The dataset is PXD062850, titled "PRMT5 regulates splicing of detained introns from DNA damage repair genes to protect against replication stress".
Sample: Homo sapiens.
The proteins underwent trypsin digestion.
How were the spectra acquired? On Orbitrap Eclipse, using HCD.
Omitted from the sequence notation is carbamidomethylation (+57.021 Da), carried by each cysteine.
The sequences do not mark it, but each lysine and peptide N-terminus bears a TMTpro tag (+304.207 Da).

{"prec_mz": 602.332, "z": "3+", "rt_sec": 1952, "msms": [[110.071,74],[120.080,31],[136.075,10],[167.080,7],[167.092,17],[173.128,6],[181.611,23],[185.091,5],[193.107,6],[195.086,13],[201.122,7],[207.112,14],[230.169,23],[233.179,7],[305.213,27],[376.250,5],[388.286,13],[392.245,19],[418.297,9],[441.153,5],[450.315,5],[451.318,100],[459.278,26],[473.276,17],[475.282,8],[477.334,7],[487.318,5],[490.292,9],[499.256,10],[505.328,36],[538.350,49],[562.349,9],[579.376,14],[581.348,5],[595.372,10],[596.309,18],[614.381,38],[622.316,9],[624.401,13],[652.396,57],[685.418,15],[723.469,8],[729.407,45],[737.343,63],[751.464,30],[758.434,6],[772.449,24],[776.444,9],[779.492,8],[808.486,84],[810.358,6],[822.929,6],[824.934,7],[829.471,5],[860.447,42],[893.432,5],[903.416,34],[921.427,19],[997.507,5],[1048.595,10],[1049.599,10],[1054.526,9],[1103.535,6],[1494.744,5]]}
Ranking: {"SLFVGHMDYK": "high"}
Modifications: only the fixed ones
Chemical formula: C71[13C]14H131N15[15N]4O21S
Intensity explained: 59%
Bonds covered: 9 of 9
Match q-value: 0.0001
Species: Homo sapiens
Precursor neutral mass: 1803.974 Da
Residues the ladder does not order: none
Fragment ions: 110.071 is imm H; 120.080 is imm F; 136.075 is imm Y; 167.092 is int GH-CO; 195.086 is int GH; 305.213 is cleaved tag; 392.245 is b1; 441.153 is int GHMD; 451.318 is y1; 473.276 is b6++; 477.334 is a2; 487.318 is b2-H2O; 499.256 is y5++; 505.328 is b2; 596.309 is b8++; 614.381 is y2; 624.401 is a3; 652.396 is b3; 723.469 is a4; 729.407 is y3; 751.464 is b4; 808.486 is b5; 860.447 is y4; 997.507 is y5; 1054.526 is y6